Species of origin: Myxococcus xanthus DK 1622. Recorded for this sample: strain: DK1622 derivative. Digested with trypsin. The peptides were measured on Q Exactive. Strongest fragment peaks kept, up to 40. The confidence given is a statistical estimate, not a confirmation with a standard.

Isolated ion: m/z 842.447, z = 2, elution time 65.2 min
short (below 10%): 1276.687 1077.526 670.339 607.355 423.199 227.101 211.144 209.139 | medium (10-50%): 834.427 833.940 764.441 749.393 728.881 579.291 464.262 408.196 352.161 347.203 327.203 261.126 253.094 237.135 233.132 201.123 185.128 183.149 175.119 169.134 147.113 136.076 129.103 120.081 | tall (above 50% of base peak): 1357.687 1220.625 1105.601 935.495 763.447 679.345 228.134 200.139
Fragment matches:
- y1 +R, 175.12
- y3 +AT, 347.20
- y5 +FL, 607.36
- y7 +GV, 763.45
- y9 +GD, 935.50
- y11 +GL, 1105.60
- y12 +D, 1220.63
- y13 +H, 1357.69
- y13++, 679.35
- y14++ +V, 728.88
- b2 +NL, 228.13
- b3 +V, 327.20
- b4 +H, 464.26
- b5 +D, 579.29
- b7 +GL, 749.39
- b11, 1077.53
- y13-H2O++, 670.34
- a2, 200.14
- prec-NH3++, 833.94
- internal LA, 185.13
- internal VH-CO, 209.14
- internal VH, 237.14
- internal HD, 253.09
- internal VHD, 352.16
- internal HDGL, 423.20
- imm(F), 120.08
Candidates, best first:
1) NLVHDGLGDGVFLATR	99%
Share of listed intensity explained: 80%
From protein: Signal peptide peptidase SppA, 36K type (sppA, Q1D9H3)
Protein positions: 75-90
Organism: Myxococcus xanthus
Observed mass: 1682.879 Da
Residues whose order the peaks leave open: N1-L2, G6-L7, G8-D9, G10-V11, F12-L13, A14-T15